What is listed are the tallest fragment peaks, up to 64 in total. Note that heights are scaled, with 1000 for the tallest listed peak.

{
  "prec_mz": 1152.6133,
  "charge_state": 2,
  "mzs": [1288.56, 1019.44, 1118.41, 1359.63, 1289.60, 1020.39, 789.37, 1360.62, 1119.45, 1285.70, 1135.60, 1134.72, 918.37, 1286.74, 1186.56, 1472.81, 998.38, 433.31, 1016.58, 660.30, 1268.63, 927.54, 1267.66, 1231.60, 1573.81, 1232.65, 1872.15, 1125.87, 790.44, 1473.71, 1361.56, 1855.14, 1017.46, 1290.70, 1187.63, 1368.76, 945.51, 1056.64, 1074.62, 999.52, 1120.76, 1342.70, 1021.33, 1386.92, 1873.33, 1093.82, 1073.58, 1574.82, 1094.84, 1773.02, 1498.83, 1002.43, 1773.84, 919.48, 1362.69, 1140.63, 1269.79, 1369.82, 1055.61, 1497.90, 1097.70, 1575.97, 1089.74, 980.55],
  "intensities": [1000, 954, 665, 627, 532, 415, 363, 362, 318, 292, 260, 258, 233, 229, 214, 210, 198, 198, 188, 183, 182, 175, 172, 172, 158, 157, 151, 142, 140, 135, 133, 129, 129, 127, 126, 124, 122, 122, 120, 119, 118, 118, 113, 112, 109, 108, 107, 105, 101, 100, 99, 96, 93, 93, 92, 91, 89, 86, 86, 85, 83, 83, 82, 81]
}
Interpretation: VFLTAAQTLAGLVTEENLSNGR
Assignment confidence: confident, 99%
Close rivals: nothing close
PTMs: none | Elemental formula: C100H166N28O34 | Monoisotopic mass: 2303.2121 Da | Error: -0.0 ppm | Bond coverage: 11 of 21 | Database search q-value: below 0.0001 | Precursor neutral mass: 2303.212 Da | Order not fixed by the main ion series: V1-A5, A6-Q7, N17-R22
Identified fragments:
433.31	y4 or a4
660.30	y6
789.37	y7
790.44	y7 isotope
918.37	y8
919.48	y8 isotope
927.54	b9-H2O
945.51	b9
1002.43	y9-NH3
1016.58	b10
1017.46	b10 isotope
1019.44	y9
1020.39	y9 isotope
1055.61	b11-H2O
1056.64	b11-NH3
1073.58	b11
1118.41	y10
1119.45	y10 isotope
1186.56	b12
1187.63	b12 isotope
1231.60	y11
1232.65	y11 isotope
1267.66	b13-H2O
1268.63	b13-NH3
1269.79	b13-NH3 isotope
1285.70	b13
1286.74	b13 isotope
1288.56	y12
1289.60	y12 isotope
1359.63	y13
1360.62	y13 isotope
1368.76	b14-H2O
1369.82	b14-H2O isotope
1472.81	y14
1473.71	y14 isotope
1497.90	b15-H2O
1498.83	b15-NH3
1573.81	y15
1574.82	y15 isotope
1773.02	y17
1773.84	y17 isotope

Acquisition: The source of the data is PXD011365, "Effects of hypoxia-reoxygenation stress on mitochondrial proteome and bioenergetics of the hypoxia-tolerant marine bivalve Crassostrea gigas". This sample is of Magallana gigas origin. The sample: material: gill mitochondria; extract: phosphoprotein-enriched mitochondrial proteins. The digest was prepared with trypsin. Fragment m/z values are accurate only to about 0.5.